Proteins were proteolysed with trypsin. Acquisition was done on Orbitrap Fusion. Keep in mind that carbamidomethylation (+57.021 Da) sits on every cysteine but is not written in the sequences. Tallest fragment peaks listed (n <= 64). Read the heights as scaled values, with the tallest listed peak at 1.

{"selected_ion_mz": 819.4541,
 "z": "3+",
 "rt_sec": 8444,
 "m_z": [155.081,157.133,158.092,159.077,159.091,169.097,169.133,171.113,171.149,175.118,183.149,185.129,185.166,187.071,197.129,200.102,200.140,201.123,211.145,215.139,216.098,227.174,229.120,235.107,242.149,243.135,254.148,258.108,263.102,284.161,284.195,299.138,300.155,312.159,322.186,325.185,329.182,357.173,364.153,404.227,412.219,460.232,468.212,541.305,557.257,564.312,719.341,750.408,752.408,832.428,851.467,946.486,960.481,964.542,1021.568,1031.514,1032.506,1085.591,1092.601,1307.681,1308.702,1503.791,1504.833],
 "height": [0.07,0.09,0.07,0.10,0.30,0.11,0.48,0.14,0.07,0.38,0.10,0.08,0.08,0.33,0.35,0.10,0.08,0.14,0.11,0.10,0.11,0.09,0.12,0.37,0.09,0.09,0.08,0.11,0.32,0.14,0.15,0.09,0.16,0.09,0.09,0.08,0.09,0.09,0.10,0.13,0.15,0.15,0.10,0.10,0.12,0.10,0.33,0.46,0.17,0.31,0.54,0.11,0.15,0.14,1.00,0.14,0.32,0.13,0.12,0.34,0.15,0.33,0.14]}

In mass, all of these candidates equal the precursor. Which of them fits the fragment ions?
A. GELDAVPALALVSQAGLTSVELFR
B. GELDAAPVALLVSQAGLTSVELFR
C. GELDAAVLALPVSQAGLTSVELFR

C
Looking at matched b and y ions, we get 11 for A, 12 for B and 14 for C.

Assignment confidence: 99%
Marked peaks:
  158.092 y1-NH3
  159.077 a2
  175.118 y1
  187.071 b2
  242.149 AAV internal
  258.108 DAA internal
  284.161 PVS internal
  284.195 AVL internal
  300.155 b3
  322.186 y2
  357.173 DAAV internal
  412.219 PVSQ internal
  468.212 b5-H2O
  557.257 b6
  564.312 y4
  750.408 y6
  752.408 y14 2+
  851.467 y7
  964.542 y8
  1021.568 y9
  1092.601 y10
  1307.681 y12
  1503.791 y14